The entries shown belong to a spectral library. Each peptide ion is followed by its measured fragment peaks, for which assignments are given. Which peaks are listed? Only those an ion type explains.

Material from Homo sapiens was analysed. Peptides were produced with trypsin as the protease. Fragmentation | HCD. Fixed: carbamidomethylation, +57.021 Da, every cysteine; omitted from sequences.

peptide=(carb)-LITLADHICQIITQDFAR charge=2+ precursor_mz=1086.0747
120.0808|7 [Imm-F]  129.1024|19 [a1]  157.0974|21 [b1]  175.1192|24 [y1]  187.1443|10 [IT-CO internal]  199.1808|8 [II-CO internal]  215.1393|16 [IT internal]  223.1557|11 [HI-CO internal]  227.1758|11 [II internal]  251.1505|9 [HI internal]
253.0934|9 [DH internal]  270.1816|38 [b2]  310.2129|13 [ITL-H2O internal]  324.1307|10 [ADH internal]  328.2231|11 [ITL internal]  353.2186|61 [b3-H2O]  366.1776|7 [DHI internal]  371.2292|39 [b3]  393.2249|52 [y3]  401.2029|12 [TLAD internal]
402.1808|6 [ICQ internal]  437.2144|8 [LADH internal]  466.3026|32 [b4-H2O]  484.3135|10 [b4]  508.2515|12 [y4]  555.3505|7 [b5]  636.3104|11 [y5]  737.3585|35 [y6]  751.3834|19 [y12++]  779.4413|10 [a7]
807.4370|18 [b7]  844.4156|7 [y14++]  850.4423|34 [y7]  900.9563|6 [y15++]  920.5211|8 [b8]  951.4792|14 [y16++]  963.5278|22 [y8]  1008.0229|6 [y17++]  1074.5669|6 [y9-NH3]  1077.5586|8 [parent-NH3++]
1091.5852|21 [y9]  1208.6072|6 [b10]  1234.5867|7 [y10-NH3]  1251.6161|100 [y10]  1321.6906|6 [b11]  1364.6998|53 [y11]  1501.7595|36 [y12]  1616.7859|33 [y13]  1687.8230|31 [y14]  1800.9082|8 [y15]
1801.9128|10 [y15 13C]  1901.9572|8 [y16]
Conf.: 99%